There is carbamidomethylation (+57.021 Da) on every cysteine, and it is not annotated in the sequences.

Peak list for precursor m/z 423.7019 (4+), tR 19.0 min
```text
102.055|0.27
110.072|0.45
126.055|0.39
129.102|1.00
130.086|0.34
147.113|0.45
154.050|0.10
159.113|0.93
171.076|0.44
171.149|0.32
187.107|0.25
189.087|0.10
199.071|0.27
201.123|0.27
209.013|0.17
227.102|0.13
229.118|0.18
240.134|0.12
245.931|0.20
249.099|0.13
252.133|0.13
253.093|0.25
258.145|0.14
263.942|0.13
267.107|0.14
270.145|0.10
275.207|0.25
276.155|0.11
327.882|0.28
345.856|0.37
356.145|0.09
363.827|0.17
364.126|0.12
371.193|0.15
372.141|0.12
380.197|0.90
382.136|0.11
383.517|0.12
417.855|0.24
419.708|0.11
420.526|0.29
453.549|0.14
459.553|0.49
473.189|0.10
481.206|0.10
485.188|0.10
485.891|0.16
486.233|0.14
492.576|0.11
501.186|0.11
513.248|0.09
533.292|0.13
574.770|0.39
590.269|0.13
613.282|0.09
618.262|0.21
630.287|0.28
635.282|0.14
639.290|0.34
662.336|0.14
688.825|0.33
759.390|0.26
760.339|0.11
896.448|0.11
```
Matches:
1) ESVVEHDHPEEEKK, confident
PTMs: none
Mass error: -0.8 ppm
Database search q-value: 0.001
From protein: Dehydrin COR47 (COR47, P31168)
Protein positions: 171-184
Taxon: Arabidopsis thaliana
Observed mass: 1690.778 Da
Specificity: one end was not made by the enzyme
Identified fragments:
- 102.055: a1
- 110.072: Imm-H
- 129.102: y1-H2O
- 130.086: y1-NH3
- 147.113: y1
- 159.113: internal SV-CO
- 187.107: internal SV
- 189.087: a2
- 199.071: b2-H2O
- 201.123: internal VE-CO
- 227.102: internal PE
- 229.118: internal VE
- 249.099: internal EH-H2O
- 253.093: internal HD
- 258.145: y4-H2O++
- 267.107: internal EH
- 275.207: y2
- 356.145: internal PEE
- 364.126: internal EHD-H2O
- 371.193: y6-H2O++
- 380.197: y6++
- 382.136: internal EHD
- 383.517: y9+++
- 459.553: y11+++
- 481.206: internal VEHD
- 485.188: internal PEEE
- 492.576: y12+++
- 533.292: y4
- 574.770: y9++
- 613.282: internal PEEEK
- 630.287: y10-H2O++
- 639.290: y10++
- 662.336: y5
- 688.825: y11++
- 759.390: y6
- 896.448: y7

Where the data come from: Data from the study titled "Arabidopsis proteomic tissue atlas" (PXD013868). The biological material was derived from Arabidopsis thaliana. Sample details: strain: Columbia-0; genotype: wild type. The enzyme used for digestion was trypsin. Instrument used: Q Exactive HF. Fragmentation used: HCD.